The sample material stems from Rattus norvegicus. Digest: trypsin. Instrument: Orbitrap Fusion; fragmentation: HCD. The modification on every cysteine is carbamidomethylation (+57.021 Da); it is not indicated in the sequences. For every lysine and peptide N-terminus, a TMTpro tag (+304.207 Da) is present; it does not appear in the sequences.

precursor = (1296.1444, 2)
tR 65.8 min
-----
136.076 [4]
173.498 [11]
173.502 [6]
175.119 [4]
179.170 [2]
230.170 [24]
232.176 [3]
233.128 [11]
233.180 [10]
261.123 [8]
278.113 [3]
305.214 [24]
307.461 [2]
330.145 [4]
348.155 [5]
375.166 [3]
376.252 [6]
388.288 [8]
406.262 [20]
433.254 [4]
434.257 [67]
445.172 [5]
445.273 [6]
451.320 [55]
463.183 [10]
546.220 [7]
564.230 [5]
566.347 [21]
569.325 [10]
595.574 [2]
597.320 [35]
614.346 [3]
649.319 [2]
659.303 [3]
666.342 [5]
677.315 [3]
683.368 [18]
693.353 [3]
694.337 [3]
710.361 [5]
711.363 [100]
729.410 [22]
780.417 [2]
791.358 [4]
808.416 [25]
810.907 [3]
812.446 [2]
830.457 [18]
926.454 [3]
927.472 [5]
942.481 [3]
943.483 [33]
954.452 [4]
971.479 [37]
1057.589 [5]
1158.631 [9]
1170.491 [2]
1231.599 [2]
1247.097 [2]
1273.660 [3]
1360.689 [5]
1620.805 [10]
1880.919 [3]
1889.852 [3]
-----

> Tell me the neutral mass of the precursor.
Subtract 1.00728 from the m/z and multiply the result by 2: 2590.274 Da.

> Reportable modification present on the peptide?
The answer is no.

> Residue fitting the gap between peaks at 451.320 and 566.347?
gap=115.027; residue=aspartate (D); residue mass=115.027

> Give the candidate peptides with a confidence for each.
1) EYNPYPYSDTINTYDK	99%

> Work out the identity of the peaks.
ion	m/z
immonium Y	136.076
int PY-CO	233.128
int PY	261.123
int YN	278.113
cleaved tag	305.214
int PYS-H2O	330.145
int PYS	348.155
int YNP	375.166
a1	406.262
b1	434.257
y1	451.320
int PYSD	463.183
int PYSDT	564.230
y2	566.347
a2	569.325
b2	597.320
int PYSDTI	677.315
a3	683.368
b3-H2O	693.353
b3-NH3	694.337
b3	711.363
y3	729.410
a4	780.417
b4	808.416
y11²⁺	810.907
y4-H2O	812.446
y4	830.457
y5-NH3	927.472
a5	943.483
b5-NH3	954.452
b5	971.479
y6	1057.589
y7	1158.631
b7	1231.599
y8	1273.660
y9	1360.689
y11	1620.805
y13	1880.919

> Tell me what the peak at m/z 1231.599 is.
The peak at m/z 1231.599 is the ion b7, which here means the first 7 residues (EYNPYPY), charge 1+.

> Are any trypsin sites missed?
There are none.